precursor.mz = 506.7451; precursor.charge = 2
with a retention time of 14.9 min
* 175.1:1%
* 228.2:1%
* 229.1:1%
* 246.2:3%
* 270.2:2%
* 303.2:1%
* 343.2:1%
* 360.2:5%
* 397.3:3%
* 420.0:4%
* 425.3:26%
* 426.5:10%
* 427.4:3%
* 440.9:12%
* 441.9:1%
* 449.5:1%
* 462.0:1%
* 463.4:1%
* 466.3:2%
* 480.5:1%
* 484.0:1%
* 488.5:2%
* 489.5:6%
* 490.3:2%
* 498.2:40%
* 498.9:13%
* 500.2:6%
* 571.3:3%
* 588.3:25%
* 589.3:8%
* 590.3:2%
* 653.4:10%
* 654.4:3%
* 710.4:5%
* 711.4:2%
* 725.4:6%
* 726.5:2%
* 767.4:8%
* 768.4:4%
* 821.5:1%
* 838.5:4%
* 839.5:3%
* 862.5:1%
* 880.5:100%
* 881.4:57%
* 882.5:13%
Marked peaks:
ion	m/z
b9	880.5
b9 isotope	881.4
prec-H2O^2+	498.2
b4	425.3
y6	588.3
b9^2+	440.9
b6	653.4
y6 isotope	589.3
b8	767.4
y7	725.4
y4	360.2
b7	710.4
y8	838.5
b8 isotope	768.4
y8^2+	420.0
b6 isotope	654.4
y2	246.2
a4	397.3
y8 isotope	839.5
y6-NH3	571.3
y7 isotope	726.5
b3-H2O	270.2
b7 isotope	711.4
y3	303.2
b9-H2O	862.5
Top hit: SSLHPMGGLN
Match confidence: firm
Other possibilities: n/a
Modified residues: none; Intensity explained: 83%; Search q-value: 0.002; Source protein: CUGBP Elav-like family member 1 (CELF1, Q92879); Residues: 248-257; Organism: Homo sapiens; Stretches of unproven order: P5-M6

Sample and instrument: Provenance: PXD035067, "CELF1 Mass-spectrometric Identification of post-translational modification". Material from Homo sapiens was analysed. Digestion enzyme: chymotrypsin. Fragmentation was carried out by CID, with Orbitrap Fusion Lumos as the instrument. Low-resolution MS/MS; allow 0.5 m/z on fragment masses.